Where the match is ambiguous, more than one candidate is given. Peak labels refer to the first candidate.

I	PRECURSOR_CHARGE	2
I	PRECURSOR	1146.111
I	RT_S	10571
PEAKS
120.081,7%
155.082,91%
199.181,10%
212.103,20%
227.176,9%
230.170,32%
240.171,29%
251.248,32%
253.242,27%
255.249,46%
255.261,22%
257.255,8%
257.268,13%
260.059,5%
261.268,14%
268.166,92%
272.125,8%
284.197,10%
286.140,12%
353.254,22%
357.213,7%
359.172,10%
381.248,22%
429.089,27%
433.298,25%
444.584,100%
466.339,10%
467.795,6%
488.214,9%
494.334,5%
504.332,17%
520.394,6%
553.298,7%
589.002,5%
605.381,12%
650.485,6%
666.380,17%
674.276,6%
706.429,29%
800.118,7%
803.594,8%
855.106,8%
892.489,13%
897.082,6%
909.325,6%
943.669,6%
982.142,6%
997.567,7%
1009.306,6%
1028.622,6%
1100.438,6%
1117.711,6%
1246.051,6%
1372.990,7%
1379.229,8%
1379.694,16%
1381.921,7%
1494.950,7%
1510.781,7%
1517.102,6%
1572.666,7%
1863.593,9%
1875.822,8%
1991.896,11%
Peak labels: 120.081 imm(F), 155.082 b2, 230.170 whole tag, 240.171 a3, 268.166 b3, 272.125 int GDV, 284.197 int GIL, 286.140 int LGD, 353.254 a4, 359.172 int FPN, 381.248 b4, 433.298 y2, 466.339 a5, 488.214 int PNFE, 494.334 b5, 504.332 y3, 605.381 y4, 666.380 b7, 674.276 int PNFEAD, 706.429 y5, 892.489 y7, 1379.694 y11
Putative peptide: PGILLGDVFPNFEADTTAGK[+229.1629]
Confidence: 0.99
Chemical formula: C102[13C]4H164N23[15N]O32; Protein match: Peroxiredoxin-6 (A0A3Q2E494); Protein positions: 2-21; Protein's organism: Cyprinodon variegatus; Order taken from the database: P1-G2, G6-D7, V8-F9, P10-E13, A14-D15, G19-K20

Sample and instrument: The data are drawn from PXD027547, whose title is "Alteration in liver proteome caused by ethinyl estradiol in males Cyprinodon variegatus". Organism of origin: Cyprinodon variegatus. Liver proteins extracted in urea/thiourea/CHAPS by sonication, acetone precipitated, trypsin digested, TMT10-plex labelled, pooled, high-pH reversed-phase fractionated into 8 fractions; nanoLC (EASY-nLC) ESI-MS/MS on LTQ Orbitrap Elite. Sample conditions: run type: fraction series; material: liver; sex: male; TMT mix: 5 ethinyl estradiol 100 ng/L pools and 5 solvent control (DMSO) pools; time: 7 days exposure. Cleaved with trypsin. The mass spectrometer was LTQ Orbitrap Elite.